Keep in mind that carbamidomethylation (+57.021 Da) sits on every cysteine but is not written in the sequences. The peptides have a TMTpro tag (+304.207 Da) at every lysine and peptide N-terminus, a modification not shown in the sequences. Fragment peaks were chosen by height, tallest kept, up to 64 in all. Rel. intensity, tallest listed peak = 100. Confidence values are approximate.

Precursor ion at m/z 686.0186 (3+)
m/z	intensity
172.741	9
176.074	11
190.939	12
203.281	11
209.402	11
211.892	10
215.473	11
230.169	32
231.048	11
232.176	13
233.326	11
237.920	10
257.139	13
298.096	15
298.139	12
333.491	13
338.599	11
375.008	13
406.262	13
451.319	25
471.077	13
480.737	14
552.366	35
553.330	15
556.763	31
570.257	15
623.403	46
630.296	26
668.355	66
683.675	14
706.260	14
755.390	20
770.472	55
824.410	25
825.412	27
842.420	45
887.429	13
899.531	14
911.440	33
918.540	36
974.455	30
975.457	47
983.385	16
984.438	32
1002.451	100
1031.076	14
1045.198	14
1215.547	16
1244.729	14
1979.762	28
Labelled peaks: 451.319 is y1 +K, 552.366 is y2 +T, 623.403 is y3 +A, 770.472 is y4 +F, 406.262 is b1 +T, 553.330 is b2 +F, 668.355 is b3 +D, 755.390 is b4 +S, 842.420 is b5 +S, 1002.451 is b6 +C, 570.257 is b7 2+ +H, 899.531 is y5-H2O, 824.410 is b5-H2O, 984.438 is b6-H2O, 974.455 is a6, 298.096 is internal-CH
Best candidate: TFDSSCHFFATK
Match probability: 0.99
Formula: C81[13C]14H140N18[15N]4O26S; Calculated monoisotopic mass: 2055.0381 Da; Error: -2.0 ppm; Matched intensity: 49%; Bonds covered: 11 of 11; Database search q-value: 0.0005; Source protein: SPARC (SPARC, P09486); Measured neutral mass: 2055.034 Da; Order not fixed by the main ion series: none

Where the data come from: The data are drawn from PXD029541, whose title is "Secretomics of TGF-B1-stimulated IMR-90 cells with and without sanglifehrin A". Species sampled: Homo sapiens. Recorded for this sample: strain: IMR-90; material: lung fibroblast culture supernatant (secretome); method: TMT multiplexed, Orbitrap Fusion Lumos; extract: tryptic peptides. Enzymatic digestion was performed using trypsin.